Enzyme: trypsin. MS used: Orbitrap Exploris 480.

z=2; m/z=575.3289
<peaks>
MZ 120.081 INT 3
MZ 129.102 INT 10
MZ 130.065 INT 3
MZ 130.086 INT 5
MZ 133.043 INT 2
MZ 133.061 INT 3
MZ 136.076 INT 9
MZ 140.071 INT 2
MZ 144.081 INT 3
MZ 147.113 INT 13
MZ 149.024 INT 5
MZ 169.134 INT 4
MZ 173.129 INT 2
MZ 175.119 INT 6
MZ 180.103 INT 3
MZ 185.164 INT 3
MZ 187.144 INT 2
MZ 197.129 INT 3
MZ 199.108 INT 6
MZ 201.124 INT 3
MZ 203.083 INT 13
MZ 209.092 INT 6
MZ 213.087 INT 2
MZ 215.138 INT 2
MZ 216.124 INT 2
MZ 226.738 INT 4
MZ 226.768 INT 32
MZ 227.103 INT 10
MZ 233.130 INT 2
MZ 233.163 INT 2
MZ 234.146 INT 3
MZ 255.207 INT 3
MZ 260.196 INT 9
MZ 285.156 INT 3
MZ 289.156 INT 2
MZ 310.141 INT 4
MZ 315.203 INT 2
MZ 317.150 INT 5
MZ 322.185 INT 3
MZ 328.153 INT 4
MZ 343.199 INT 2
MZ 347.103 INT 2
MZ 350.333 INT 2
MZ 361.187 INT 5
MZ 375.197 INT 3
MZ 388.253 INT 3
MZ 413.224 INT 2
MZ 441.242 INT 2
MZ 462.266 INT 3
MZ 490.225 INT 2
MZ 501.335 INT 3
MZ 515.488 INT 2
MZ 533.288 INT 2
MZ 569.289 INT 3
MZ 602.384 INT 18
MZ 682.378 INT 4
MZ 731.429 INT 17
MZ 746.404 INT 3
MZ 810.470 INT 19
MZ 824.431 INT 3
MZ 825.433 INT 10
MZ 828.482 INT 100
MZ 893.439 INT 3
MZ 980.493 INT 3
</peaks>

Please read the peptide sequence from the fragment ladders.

Precursor (2+) at m/z 575.3289: neutral mass 1148.643 Da.

The y ladder begins at 19.018 (water plus a proton) and is read from the C-terminus:
y1 147.113: +128.095 = K
y2 260.196: +113.083 = L/I
y3 388.253: +128.057 = Q
y4 501.335: +113.082 = L/I
y5 602.384: +101.049 = T
y6 731.429: +129.045 = E
y7 828.482: +97.053 = P
Going from the last y ion to the whole peptide (MH+): 321.17 = residues not identified by this step

What the steps support is [321.17 Da]PETLQLK; they leave the rest open. L is written for L/I.

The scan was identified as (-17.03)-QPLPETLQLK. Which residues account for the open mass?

(-17.03)-QPL weighs 321.169, for the gap of 321.17.
Calculated mass 1148.644 Da; observed 1148.643 Da.

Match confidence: firm, 99%
Peaks accounted for:
mz,ion
828.482,y7
810.470,y7-H2O
602.384,y5
731.429,y6
147.113,y1
129.102,y1-H2O
227.103,PE internal
260.196,y2
199.108,PE-CO internal
209.092,b2
130.086,y1-NH3
682.378,PETLQL internal
569.289,PETLQ internal
501.335,y4
197.129,TL-H2O internal
388.253,y3
187.144,TL-CO internal
215.138,TL internal
343.199,TLQ internal